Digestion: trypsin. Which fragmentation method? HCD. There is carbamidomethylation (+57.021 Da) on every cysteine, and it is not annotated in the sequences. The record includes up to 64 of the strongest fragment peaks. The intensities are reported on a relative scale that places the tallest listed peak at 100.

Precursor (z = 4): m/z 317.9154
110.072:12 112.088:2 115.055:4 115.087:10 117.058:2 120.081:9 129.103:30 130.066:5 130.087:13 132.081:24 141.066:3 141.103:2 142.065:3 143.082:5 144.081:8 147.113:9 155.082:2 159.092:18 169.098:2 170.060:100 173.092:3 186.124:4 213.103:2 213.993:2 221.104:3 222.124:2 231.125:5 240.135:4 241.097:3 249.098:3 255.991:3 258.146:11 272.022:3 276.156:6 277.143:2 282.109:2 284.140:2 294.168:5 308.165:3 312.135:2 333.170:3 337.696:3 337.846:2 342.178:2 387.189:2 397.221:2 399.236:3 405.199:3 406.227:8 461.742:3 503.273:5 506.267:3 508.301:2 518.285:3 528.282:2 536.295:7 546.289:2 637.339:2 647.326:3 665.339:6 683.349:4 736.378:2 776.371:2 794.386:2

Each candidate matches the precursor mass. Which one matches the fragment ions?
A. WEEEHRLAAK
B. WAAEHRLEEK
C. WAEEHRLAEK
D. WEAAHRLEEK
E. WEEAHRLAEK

Result: B, WAAEHRLEEK. Matched b and y fragment ions: 1 for A, 8 for B, 4 for C, 6 for D and 2 for E.

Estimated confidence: confident
Fragment annotation: Imm-H = 110.072, Imm-R-NH3 = 112.088, y(1)-H2O = 129.103, y(1)-NH3 = 130.087, y(1) = 147.113, Imm-W = 159.092, y(2)-H2O = 258.146, y(2) = 276.156, y(5)²⁺ = 337.696, y(8)³⁺ = 337.846, y(3)-H2O = 387.189, y(6)-H2O²⁺ = 397.221, RLE internal = 399.236, y(3) = 405.199, y(6)²⁺ = 406.227, y(7)-H2O²⁺ = 461.742, y(8)²⁺ = 506.267, y(4) = 518.285, RLEE internal = 528.282, EHRL internal = 536.295